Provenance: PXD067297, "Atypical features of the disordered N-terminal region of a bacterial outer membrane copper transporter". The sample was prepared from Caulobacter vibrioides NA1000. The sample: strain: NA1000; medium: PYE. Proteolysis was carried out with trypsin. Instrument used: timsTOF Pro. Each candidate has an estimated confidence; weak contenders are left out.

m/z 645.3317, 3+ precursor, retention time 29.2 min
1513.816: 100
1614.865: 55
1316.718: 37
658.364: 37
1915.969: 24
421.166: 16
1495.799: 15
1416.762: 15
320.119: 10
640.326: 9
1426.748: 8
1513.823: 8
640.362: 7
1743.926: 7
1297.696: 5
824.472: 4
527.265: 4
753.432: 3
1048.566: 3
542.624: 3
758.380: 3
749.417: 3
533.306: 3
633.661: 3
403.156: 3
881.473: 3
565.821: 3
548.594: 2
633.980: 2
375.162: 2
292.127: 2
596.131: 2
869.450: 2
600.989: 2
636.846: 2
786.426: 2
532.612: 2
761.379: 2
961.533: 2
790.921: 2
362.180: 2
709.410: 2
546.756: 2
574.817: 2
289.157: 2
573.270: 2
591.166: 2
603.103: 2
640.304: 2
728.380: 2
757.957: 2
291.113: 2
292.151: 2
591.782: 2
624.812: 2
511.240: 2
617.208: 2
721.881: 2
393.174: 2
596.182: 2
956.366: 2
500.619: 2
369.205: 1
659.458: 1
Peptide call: DGFTPTPAVSHAILTHNR, 0.99
Modifications: none; Calculated monoisotopic mass: 1932.9806 Da; Share of listed intensity explained: 45%; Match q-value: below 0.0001; Taxon: Caulobacter vibrioides; Observed mass: 1932.973 Da; Order not shown by the fragments: D1-G2, P7-V9, T15-H16, N17-R18
Fragment ions:
1513.816: 100 [?]
1614.865: 55 [y15+]
1316.718: 37 [?]
658.364: 37 [y12++]
1915.969: 24 [?]
421.166: 16 [b4+]
1495.799: 15 [y14-H2O+]
1416.762: 15 [y13+]
320.119: 10 [b3+]
640.326: 9 [?]
1426.748: 8 [?]
1513.823: 8 [y14+]
640.362: 7 [y5+]
1743.926: 7 [y16-H2O+]
1297.696: 5 [y12-H2O+]
824.472: 4 [y7+]
527.265: 4 [y4+]
753.432: 3 [y6+]
1048.566: 3 [y9+]
542.624: 3 [?]
758.380: 3 [?]
749.417: 3 [?]
533.306: 3 [?]
633.661: 3 [?]
403.156: 3 [b4-H2O+]
881.473: 3 [y16++]
565.821: 3 [?]
548.594: 2 [?]
633.980: 2 [?]
375.162: 2 [?]
292.127: 2 [a3+]
596.131: 2 [?]
869.450: 2 [?]
600.989: 2 [?]
636.846: 2 [?]
786.426: 2 [?]
532.612: 2 [?]
761.379: 2 [?]
961.533: 2 [y8+]
790.921: 2 [?]
362.180: 2 [?]
709.410: 2 [?]
546.756: 2 [b11-H2O++]
574.817: 2 [?]
289.157: 2 [y2+]
573.270: 2 [?]
591.166: 2 [?]
603.103: 2 [?]
640.304: 2 [?]
728.380: 2 [?]
757.957: 2 [?]
291.113: 2 [?]
292.151: 2 [?]
591.782: 2 [?]
624.812: 2 [?]
511.240: 2 [?]
617.208: 2 [?]
721.881: 2 [?]
393.174: 2 [a4+]
596.182: 2 [?]
956.366: 2 [?]
500.619: 2 [?]
369.205: 1 [?]
659.458: 1 [?]